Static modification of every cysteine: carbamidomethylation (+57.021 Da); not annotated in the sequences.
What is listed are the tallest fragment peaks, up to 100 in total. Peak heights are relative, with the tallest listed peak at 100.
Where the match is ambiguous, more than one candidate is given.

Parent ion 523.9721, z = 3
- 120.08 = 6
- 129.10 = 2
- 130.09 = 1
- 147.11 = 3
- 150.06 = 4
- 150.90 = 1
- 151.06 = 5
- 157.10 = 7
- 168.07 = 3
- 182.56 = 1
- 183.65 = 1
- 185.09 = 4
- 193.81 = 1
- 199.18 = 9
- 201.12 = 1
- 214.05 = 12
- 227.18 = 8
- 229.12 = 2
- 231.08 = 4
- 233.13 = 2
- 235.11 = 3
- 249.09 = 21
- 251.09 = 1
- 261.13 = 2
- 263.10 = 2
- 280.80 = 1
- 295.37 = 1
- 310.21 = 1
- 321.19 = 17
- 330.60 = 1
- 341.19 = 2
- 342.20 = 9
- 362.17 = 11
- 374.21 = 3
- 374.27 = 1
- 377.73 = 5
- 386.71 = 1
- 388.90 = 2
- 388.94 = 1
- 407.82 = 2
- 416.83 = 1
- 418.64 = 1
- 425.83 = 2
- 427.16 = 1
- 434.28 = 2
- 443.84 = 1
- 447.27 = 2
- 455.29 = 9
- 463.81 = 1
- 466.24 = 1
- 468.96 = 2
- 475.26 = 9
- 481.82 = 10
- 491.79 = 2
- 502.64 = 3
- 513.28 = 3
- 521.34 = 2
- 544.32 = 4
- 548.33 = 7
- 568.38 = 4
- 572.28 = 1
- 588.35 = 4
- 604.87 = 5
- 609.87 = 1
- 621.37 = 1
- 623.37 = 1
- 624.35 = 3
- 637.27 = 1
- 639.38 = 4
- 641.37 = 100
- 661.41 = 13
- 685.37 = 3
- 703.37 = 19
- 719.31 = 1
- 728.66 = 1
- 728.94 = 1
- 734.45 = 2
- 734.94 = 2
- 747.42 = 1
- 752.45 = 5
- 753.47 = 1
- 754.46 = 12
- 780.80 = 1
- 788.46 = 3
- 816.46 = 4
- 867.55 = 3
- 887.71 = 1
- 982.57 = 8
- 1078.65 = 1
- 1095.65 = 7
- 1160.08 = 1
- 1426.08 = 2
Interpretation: TM[Oxidation]LLLDILPSRGPK, probability 0.99
Mods: oxidation on M2 | Chemical formula: C70H124N18O20S | Calculated monoisotopic mass: 1568.8960 Da | Precursor error: -1.0 ppm | Matched intensity: 75%
Peak identities: 147.11 y1, 544.32 y5, 641.37 y6, 321.19 y6^2, 754.46 y7, 377.73 y7^2, 867.55 y8, 434.28 y8^2, 982.57 y9, 491.79 y9^2, 1095.65 y10, 548.33 y10^2, 604.87 y11^2, 661.41 y12^2, 734.94 y13^2, 249.09 b2, 362.17 b3, 475.26 b4, 588.35 b5, 703.37 b6, 816.46 b7, 129.10 y1-H2O, 130.09 y1-NH3, 623.37 y6-H2O, 624.35 y6-NH3, 185.09 b2-CH4SO, 231.08 b2-H2O, 639.38 b6-CH4SO, 685.37 b6-H2O, 447.27 a4, 788.46 a7, 502.64 prec-CH4SO^3, 199.18 int. LL-CO, 201.12 int. LD-CO, 227.18 int. LL, 229.12 int. LD, 233.13 int. M[Oxidation]L-CO, 261.13 int. M[Oxidation]L, 341.19 int. PSR, 342.20 int. LLD, 374.21 int. M[Oxidation]LL, 455.29 int. LLLD

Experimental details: Material from Homo sapiens was analysed. Protease for the digest: trypsin. The spectra were recorded with HCD fragmentation.